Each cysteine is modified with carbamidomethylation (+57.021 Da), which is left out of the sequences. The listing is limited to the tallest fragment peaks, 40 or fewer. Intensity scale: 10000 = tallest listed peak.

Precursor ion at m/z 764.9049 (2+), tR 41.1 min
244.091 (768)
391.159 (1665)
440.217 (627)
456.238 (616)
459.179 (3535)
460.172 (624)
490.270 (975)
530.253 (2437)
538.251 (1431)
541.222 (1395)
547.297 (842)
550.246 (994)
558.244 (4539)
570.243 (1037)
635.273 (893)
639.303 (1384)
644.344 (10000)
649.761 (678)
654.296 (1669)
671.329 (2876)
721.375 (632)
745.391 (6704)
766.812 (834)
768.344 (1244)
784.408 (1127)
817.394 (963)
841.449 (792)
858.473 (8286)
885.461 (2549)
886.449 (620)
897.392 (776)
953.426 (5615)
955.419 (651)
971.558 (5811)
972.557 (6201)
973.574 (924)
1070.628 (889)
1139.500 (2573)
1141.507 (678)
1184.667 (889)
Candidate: TNENVILTPGPAFR - 99%
Calculated monoisotopic mass: 1527.8045 Da
Precursor error: -6.1 ppm
Share of listed intensity explained: 72%
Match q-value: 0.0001
Residues whose order the peaks leave open: T1-E3, P11-R14
Assignments: 244.091 (int. NE); 456.238 (int. ENVI); 459.179 (b4); 490.270 (y4); 530.253 (a5); 541.222 (b5-NH3); 547.297 (y5); 558.244 (b5); 644.344 (y6); 654.296 (b6-NH3); 671.329 (b6); 745.391 (y7); 784.408 (b7); 841.449 (y8-NH3); 858.473 (y8); 885.461 (b8); 971.558 (y9); 972.557 (y9 M+1); 1070.628 (y10); 1184.667 (y11)

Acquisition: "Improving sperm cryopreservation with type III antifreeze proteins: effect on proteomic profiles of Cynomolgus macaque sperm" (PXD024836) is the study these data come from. Sample conditions: organism: Macaca fascicularis; material: sperm. Enzyme: trypsin. Note that the instrument was timsTOF Pro.